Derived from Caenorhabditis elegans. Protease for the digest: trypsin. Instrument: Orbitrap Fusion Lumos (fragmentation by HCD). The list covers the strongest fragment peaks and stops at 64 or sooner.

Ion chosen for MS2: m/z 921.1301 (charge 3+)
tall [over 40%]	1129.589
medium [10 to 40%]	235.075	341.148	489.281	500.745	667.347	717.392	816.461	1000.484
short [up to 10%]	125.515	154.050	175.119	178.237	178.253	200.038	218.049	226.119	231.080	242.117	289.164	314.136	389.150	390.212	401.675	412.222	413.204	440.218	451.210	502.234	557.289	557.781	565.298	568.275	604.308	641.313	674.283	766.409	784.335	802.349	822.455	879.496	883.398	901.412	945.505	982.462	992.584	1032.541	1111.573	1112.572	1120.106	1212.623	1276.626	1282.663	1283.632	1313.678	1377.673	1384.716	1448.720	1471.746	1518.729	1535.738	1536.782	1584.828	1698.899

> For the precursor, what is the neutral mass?
2760.368 Da, i.e. (m/z − 1.00728) × 3.

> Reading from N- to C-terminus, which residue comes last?
R, that is, arginine.

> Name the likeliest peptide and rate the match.
SM[+15.9949]PQDVQVVLLSATM[+15.9949]PSEVLDVTNR (confidence 99%)

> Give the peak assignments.
175.12 [y(1)], 289.16 [y(2)], 390.21 [y(3)], 489.28 [y(4)], 604.31 [y(5)], 717.39 [y(6)], 816.46 [y(7)], 945.51 [y(8)], 1032.54 [y(9)], 1129.59 [y(10)], 565.30 [y(10)^2], 1276.63 [y(11)], 1377.67 [y(12)], 1448.72 [y(13)], 1535.74 [y(14)], 235.08 [b(2)], 674.28 [b(6)], 802.35 [b(7)], 901.41 [b(8)], 1000.48 [b(9)], 1313.68 [b(12)], 1384.72 [b(13)], 1111.57 [y(10)-H2O], 1112.57 [y(10)-NH3], 1212.62 [y(11)-CH4SO], 1471.75 [y(14)-CH4SO], 1518.73 [y(14)-NH3], 1584.83 [y(15)-CH4SO], 784.34 [b(7)-H2O], 883.40 [b(8)-H2O], 982.46 [b(9)-H2O], 226.12 [PQ internal], 314.14 [PSE internal], 341.15 [PQD internal], 413.20 [PSEV internal], 440.22 [PQDV internal], 568.28 [PQDVQ internal], 641.31 [PSEVLD internal], 667.35 [PQDVQV internal]

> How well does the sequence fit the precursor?
Theoretical m/z = 921.1297, thus error = +0.4 ppm.

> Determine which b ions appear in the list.
b2, b6, b7, b8, b9, b12 and b13.

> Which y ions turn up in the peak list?
y1, y2, y3, y4, y5, y6, y7, y8, y9, y10, y11, y12, y13 and y14.

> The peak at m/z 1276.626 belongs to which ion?
mz=1276.626; ion=y(11); description=the last 11 residues (MPSEVLDVTNR), charge 1+